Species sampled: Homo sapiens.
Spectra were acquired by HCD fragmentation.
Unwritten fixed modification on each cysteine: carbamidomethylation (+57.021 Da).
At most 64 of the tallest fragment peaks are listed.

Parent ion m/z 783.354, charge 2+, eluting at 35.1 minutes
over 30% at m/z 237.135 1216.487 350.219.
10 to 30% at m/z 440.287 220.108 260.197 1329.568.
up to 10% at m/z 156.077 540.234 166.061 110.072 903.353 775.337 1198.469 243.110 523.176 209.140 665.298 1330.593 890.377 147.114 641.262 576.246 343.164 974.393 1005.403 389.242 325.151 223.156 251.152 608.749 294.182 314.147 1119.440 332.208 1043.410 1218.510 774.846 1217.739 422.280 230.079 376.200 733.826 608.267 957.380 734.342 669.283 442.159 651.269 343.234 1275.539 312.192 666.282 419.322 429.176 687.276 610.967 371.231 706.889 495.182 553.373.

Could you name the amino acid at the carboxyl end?
Residue: histidine (H).

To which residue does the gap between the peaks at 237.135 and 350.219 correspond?
The gap comes to 113.084. The residue that fits is leucine or isoleucine (L/I), residue mass 113.084.

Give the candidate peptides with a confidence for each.
VHIPNDDAQFDASH [99%]

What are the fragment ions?
110.07 -> imm H | 156.08 -> y1 | 209.14 -> a2 | 223.16 -> internal HI-CO | 230.08 -> internal ND | 237.14 -> b2 | 243.11 -> y2 | 251.15 -> internal HI | 314.15 -> y3 | 332.21 -> b3-H2O | 350.22 -> b3 | 429.18 -> y4 | 442.16 -> internal PNDD | 576.25 -> y5 | 608.75 -> y11²⁺ | 665.30 -> y12²⁺ | 687.28 -> y6-NH3 | 733.83 -> y13²⁺ | 774.85 -> prec-NH3²⁺ | 775.34 -> y7 | 890.38 -> y8 | 1005.40 -> y9 | 1119.44 -> y10 | 1198.47 -> y11-H2O | 1216.49 -> y11 | 1329.57 -> y12

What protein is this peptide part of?
Histone-binding protein RBBP7 (RBBP7, Q16576), residues 83 to 96.